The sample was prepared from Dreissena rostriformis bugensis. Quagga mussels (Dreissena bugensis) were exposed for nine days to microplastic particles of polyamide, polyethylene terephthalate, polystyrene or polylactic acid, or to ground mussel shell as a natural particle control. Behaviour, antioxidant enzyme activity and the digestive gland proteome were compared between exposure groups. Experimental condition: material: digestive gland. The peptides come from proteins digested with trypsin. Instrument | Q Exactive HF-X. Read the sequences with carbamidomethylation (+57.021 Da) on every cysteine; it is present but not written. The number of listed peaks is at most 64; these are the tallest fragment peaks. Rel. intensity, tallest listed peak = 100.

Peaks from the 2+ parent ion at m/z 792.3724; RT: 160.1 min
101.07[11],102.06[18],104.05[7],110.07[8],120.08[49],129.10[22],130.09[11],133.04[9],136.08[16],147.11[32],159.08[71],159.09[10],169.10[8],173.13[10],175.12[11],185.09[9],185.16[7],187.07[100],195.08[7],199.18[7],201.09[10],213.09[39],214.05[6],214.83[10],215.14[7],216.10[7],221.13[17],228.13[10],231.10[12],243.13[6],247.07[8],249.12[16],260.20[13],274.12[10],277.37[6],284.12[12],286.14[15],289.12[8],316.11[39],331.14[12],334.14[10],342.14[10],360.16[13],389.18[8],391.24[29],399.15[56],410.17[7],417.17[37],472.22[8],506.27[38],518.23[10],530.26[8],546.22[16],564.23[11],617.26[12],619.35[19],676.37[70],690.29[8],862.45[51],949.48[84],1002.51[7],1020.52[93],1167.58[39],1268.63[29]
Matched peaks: no assignments
Interpretation: not identified
Precursor neutral mass: 1582.730 Da